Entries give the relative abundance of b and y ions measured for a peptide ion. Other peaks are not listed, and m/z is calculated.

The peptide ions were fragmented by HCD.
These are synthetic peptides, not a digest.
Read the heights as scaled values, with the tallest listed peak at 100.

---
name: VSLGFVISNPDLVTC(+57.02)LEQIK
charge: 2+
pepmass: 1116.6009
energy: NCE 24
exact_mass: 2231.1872
masses: [147.113, 260.197, 357.213, 388.255, 504.282, 517.298, 603.350, 630.382, 716.434, 790.413, 803.466, 891.460, 917.509, 990.529, 1103.613, 1218.640, 1242.673, 1315.693, 1341.741, 1429.736, 1516.768, 1629.852, 1728.920]
heights: [5, 5, 7, 13, 27, 13, 24, 5, 16, 5, 5, 28, 18, 10, 6, 5, 4, 100, 4, 24, 45, 29, 6]
ann: ["y1", "y2", "b4", "y3", "b5", "y4", "b6", "y5", "b7", "y6", "b8", "y7", "b9", "y8", "y9", "y10", "b12", "y11", "b13", "y12", "y13", "y14", "y15"]

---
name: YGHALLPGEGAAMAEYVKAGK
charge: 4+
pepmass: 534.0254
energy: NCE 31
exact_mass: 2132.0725
masses: [147.113, 204.134, 251.671, 271.640, 275.171, 328.182, 333.203, 358.151, 376.708, 380.202, 397.724, 403.266, 405.219, 429.188, 433.243, 469.740, 493.582, 498.251, 498.763, 502.335, 531.276, 542.272, 569.288, 569.800, 598.311, 655.356, 662.832, 665.398, 691.343, 739.869, 752.409, 794.441, 809.430, 865.478, 995.495, 996.518, 1067.555]
heights: [13, 12, 1, 2, 18, 5, 10, 10, 8, 2, 6, 22, 7, 17, 26, 6, 69, 12, 36, 20, 2, 64, 3, 9, 36, 100, 8, 36, 28, 31, 4, 25, 10, 40, 5, 11, 6]
ann: ["y1", "y2", "y5 2+", "b5 2+", "y3", "b6 2+", "y6 2+", "b3", "b7 2+", "y11 3+", "y7 2+", "y4", "b8 2+", "b4", "y8 2+", "b9 2+", "y15 3+", "b10 2+", "y9 2+", "y5", "y16 3+", "b5", "b12 2+", "y11 2+", "y12 2+", "b6", "y13 2+", "y6", "y14 2+", "y15 2+", "b7", "y7", "b8", "y8", "b10", "y9", "y10"]

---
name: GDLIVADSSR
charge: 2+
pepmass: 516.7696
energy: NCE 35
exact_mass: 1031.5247
masses: [173.056, 175.119, 262.151, 268.127, 286.140, 349.183, 399.224, 464.210, 498.292, 535.247, 634.315, 747.400, 860.484]
heights: [3, 5, 2, 2, 42, 27, 5, 12, 1, 46, 100, 25, 2]
ann: ["b2", "y1", "y2", "y5 2+", "b3", "y3", "b4", "y4", "b5", "y5", "y6", "y7", "y8"]

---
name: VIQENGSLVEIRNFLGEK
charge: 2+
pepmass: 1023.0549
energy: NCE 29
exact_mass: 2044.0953
masses: [147.113, 213.160, 276.155, 333.177, 341.218, 446.261, 470.261, 641.325, 728.357, 788.428, 841.441, 852.949, 863.473, 916.979, 940.510, 973.521, 976.557, 1105.600, 1204.668, 1317.753, 1338.738, 1404.785, 1461.806, 1575.849, 1704.891, 1712.933]
heights: [13, 13, 5, 35, 21, 12, 9, 8, 11, 24, 5, 19, 21, 100, 7, 24, 24, 43, 26, 9, 8, 13, 19, 22, 15, 10]
ann: ["y1", "b2", "y2", "y3", "b3", "y4", "b4", "b6", "b7", "y14 2+", "b8", "y15 2+", "y7", "y16 2+", "b9", "y17 2+", "y8", "y9", "y10", "y11", "b12", "y12", "y13", "y14", "y15", "b15"]

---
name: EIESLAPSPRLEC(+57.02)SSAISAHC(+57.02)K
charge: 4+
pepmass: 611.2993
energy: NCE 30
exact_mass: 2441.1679
masses: [147.113, 243.134, 301.639, 307.143, 358.181, 372.177, 393.700, 437.216, 444.202, 459.209, 480.732, 515.240, 539.261, 560.747, 568.271, 600.622, 602.271, 624.301, 643.330, 661.996, 691.007, 715.356, 734.021, 786.393, 808.388, 851.904, 873.425, 900.430, 935.949, 960.457, 992.491]
heights: [6, 17, 4, 12, 7, 3, 4, 4, 11, 2, 3, 7, 3, 4, 3, 100, 41, 43, 3, 2, 2, 16, 4, 9, 20, 16, 6, 87, 20, 2, 3]
ann: ["y1", "b2", "y5 2+", "y2", "y6 2+", "b3", "y7 2+", "y8 2+", "y3", "b4", "y9 2+", "y4", "y14 3+", "y10 2+", "y15 3+", "y16 3+", "y5", "y17 3+", "b6", "y18 3+", "y19 3+", "y6", "y20 3+", "y7", "y14 2+", "y15 2+", "y8", "y16 2+", "y17 2+", "y9", "y18 2+"]

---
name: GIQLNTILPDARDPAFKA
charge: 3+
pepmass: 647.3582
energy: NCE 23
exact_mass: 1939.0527
masses: [171.113, 218.150, 299.171, 365.218, 402.722, 412.255, 438.240, 495.754, 526.298, 533.308, 544.280, 600.822, 627.346, 657.364, 704.383, 707.888, 740.430, 764.910, 804.436, 821.452, 853.514, 861.962, 875.473, 885.481, 1087.553, 1200.637]
heights: [30, 4, 86, 2, 1, 21, 22, 1, 8, 21, 41, 47, 9, 35, 1, 47, 4, 100, 3, 96, 4, 3, 2, 57, 5, 1]
ann: ["b2", "y2", "b3", "y3", "y7 2+", "b4", "y8 2+", "y9 2+", "b5", "y5", "y10 2+", "y11 2+", "b6", "y12 2+", "b13 2+", "y13 2+", "b7", "y14 2+", "y7", "y15 2+", "b8", "b16 2+", "y8", "y16 2+", "y10", "y11"]

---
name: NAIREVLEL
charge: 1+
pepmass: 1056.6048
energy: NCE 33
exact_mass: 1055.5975
masses: [186.087, 299.171, 455.272, 584.315, 683.383, 758.441, 796.468, 871.525, 925.510]
heights: [32, 46, 54, 38, 15, 19, 29, 12, 100]
ann: ["b2", "b3", "b4", "b5", "b6", "y6", "b7", "y7", "b8"]

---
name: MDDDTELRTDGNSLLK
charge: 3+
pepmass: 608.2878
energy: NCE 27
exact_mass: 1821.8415
masses: [147.113, 247.075, 260.197, 362.102, 460.313, 477.129, 488.706, 502.280, 558.822, 623.344, 631.377, 673.867, 725.791, 731.381, 746.404, 788.894, 846.408]
heights: [8, 14, 4, 2, 1, 2, 1, 2, 7, 5, 3, 16, 1, 15, 1, 58, 100]
ann: ["y1", "b2", "y2", "b3", "y4", "b4", "b8 2+", "y9 2+", "y10 2+", "y11 2+", "y6", "y12 2+", "b13 2+", "y13 2+", "y7", "y14 2+", "y15 2+"]

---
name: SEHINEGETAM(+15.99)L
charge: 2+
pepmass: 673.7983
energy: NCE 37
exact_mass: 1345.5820
masses: [132.102, 217.082, 279.137, 350.174, 354.141, 355.659, 384.170, 448.691, 451.222, 467.225, 499.215, 534.733, 581.268, 710.310, 767.332, 896.374, 997.422, 1068.459, 1215.495]
heights: [5, 2, 53, 5, 100, 1, 4, 4, 2, 38, 8, 2, 23, 33, 21, 36, 17, 15, 1]
ann: ["y1", "b2", "y2", "y3", "b3", "b6 2+", "b7 2+", "b8 2+", "y4", "b4", "b9 2+", "b10 2+", "b5", "b6", "b7", "b8", "b9", "b10", "b11"]

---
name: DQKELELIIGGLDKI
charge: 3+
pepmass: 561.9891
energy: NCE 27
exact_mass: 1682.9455
masses: [132.102, 260.197, 358.221, 375.224, 428.724, 485.266, 545.329, 602.351, 614.314, 715.435, 743.357, 828.519, 856.441, 969.525]
heights: [10, 8, 27, 11, 20, 22, 29, 100, 7, 71, 22, 9, 85, 60]
ann: ["y1", "y2", "y7 2+", "y3", "b7 2+", "b8 2+", "y5", "y6", "b5", "y7", "b6", "y8", "b7", "b8"]